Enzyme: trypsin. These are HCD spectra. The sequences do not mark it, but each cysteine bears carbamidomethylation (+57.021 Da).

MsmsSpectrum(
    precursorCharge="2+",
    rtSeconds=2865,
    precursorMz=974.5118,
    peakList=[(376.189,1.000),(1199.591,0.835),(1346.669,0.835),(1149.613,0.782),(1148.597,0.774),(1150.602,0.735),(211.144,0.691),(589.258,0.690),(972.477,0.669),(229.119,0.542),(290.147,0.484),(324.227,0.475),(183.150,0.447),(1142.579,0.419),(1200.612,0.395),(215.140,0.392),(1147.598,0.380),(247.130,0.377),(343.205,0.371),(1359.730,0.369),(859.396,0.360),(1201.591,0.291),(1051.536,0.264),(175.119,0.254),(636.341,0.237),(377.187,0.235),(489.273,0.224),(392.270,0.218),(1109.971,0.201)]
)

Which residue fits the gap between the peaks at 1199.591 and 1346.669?
A residue mass of 147.068, that of phenylalanine (F), matches the observed gap of 147.078.

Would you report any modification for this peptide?
None.

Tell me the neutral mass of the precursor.
1947.009 Da, which is the difference m/z − 1.00728 multiplied by 2.

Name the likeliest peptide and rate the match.
1) IDFLLFGGILGNVPSDDR | very high, 99%

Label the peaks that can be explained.
* 175.119 = y1
* 229.119 = b2
* 290.147 = y2
* 376.189 = b3
* 489.273 = b4
* 589.258 = y5
* 859.396 = y8
* 972.477 = y9
* 1142.579 = y11
* 1199.591 = y12
* 1346.669 = y13